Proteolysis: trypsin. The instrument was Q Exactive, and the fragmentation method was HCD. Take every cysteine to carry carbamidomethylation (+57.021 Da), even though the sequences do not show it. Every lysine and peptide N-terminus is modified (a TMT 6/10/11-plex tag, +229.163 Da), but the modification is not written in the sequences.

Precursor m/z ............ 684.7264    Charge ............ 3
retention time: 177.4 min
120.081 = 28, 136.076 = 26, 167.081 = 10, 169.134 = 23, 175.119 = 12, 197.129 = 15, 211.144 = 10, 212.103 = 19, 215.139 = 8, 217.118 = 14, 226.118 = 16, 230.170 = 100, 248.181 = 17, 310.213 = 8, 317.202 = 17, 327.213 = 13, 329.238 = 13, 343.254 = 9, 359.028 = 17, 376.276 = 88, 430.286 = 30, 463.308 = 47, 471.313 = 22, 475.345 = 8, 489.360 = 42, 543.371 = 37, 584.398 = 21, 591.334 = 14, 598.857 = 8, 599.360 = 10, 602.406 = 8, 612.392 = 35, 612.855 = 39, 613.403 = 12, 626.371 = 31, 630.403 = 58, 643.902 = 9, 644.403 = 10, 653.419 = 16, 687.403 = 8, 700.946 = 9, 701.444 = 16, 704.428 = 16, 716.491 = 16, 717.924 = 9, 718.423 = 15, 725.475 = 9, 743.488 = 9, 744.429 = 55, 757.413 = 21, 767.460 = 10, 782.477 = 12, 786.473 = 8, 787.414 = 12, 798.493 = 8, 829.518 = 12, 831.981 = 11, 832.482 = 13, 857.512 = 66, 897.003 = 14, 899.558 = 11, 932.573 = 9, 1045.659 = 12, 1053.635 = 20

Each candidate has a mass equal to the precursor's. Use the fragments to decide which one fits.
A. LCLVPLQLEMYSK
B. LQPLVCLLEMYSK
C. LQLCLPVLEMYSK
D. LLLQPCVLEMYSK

(C)

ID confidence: 0.99
Explained peaks: 376.276: y1+, 463.308: y2+, 626.371: y3+, 757.413: y4+, 343.254: b1+, 471.313: b2+, 584.398: b3+, 744.429: b4+, 857.512: b5+, 1053.635: b7+, 829.518: a5+, 310.213: int(LPV), 136.076: immonium Y, 230.170: tag ion